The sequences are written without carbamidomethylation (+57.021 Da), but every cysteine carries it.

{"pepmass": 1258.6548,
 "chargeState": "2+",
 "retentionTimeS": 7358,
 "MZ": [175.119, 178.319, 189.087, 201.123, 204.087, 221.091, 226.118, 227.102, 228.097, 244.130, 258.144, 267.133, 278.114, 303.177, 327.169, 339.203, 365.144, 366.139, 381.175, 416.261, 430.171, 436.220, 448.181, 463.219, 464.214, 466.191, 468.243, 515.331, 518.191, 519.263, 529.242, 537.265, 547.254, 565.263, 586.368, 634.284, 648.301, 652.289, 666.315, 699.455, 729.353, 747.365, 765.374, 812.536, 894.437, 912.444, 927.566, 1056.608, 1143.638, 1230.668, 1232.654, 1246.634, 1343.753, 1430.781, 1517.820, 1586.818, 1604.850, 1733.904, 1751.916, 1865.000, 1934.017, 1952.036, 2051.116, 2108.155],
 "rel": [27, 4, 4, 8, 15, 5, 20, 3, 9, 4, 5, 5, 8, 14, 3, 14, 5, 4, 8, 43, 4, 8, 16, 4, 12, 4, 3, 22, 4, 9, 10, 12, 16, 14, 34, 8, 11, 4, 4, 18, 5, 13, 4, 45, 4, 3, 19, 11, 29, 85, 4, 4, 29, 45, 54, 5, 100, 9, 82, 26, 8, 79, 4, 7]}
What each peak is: 175.119 is y1, 303.177 is y2, 416.261 is y3, 515.331 is y4, 586.368 is y5, 699.455 is y6, 812.536 is y7, 927.566 is y8, 1056.608 is y9, 1143.638 is y10, 1230.668 is y11, 1343.753 is y12, 1430.781 is y13, 1517.820 is y14, 1604.850 is y15, 1751.916 is y16, 1865.000 is y17, 1952.036 is y18, 2051.116 is y19, 189.087 is b2, 466.191 is b5, 565.263 is b6, 652.289 is b7, 765.374 is b8, 912.444 is b9, 1733.904 is y16-H2O, 1934.017 is y18-H2O, 228.097 is b3-H2O, 448.181 is b5-H2O, 547.254 is b6-H2O, 634.284 is b7-H2O, 747.365 is b8-H2O, 894.437 is b9-H2O, 537.265 is a6, 201.123 is internal SL, 221.091 is internal GY, 226.118 is internal GVS-H2O, 244.130 is internal GVS, 278.114 is internal GYG, 365.144 is internal SGYG
What it could be:
1) TSGYGVSLFSSSISSEDILAVLQR | secure
Modifications: none
Intensity explained: 86%
Backbone bonds with an ion: 20 of 23
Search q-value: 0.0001
Protein: Collagen alpha-1(XVII) chain (COL17A1, Q9UMD9)
Location: 1070-1093
Organism: Homo sapiens
Measured neutral mass: 2515.295 Da
Order not shown by the fragments: T1-S2, G3-G5

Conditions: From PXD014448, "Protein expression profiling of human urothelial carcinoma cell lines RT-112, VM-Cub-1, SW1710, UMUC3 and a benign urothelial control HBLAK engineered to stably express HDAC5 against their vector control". The sample analysed here came from Homo sapiens. Peptides were generated by digestion with trypsin. MS instrument: Q Exactive | fragmentation: HCD.